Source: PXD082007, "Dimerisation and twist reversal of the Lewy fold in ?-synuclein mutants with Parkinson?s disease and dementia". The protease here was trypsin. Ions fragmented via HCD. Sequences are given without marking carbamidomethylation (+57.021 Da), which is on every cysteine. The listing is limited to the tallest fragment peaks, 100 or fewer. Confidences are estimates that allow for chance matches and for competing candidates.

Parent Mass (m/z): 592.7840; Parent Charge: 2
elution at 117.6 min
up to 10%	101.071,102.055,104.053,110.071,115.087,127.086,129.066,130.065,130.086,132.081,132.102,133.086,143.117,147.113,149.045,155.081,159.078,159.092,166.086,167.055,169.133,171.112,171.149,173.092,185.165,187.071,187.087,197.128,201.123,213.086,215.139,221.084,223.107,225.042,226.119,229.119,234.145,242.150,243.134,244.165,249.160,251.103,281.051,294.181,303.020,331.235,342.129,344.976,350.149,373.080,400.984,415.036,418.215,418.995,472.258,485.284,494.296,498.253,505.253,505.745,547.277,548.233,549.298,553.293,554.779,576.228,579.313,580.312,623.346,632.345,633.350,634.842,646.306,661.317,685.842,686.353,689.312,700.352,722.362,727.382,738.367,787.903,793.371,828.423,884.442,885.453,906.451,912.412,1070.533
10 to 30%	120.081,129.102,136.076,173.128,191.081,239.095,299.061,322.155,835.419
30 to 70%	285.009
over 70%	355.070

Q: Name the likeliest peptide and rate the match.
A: YWPDEYALK
P(correct): 99%
Could also be: nothing close

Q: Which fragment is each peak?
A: 136.08 immonium Y, 835.42 y7, 129.10 y1-H2O, 322.16 a2, 147.11 y1, 159.09 immonium W, 350.15 b2, 130.09 y1-NH3, 102.06 immonium E, 418.22 y7²⁺, 623.35 y5, 738.37 y6, 331.24 y3, 494.30 y4

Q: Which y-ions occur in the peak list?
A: y1, y3, y4, y5, y6 and y7.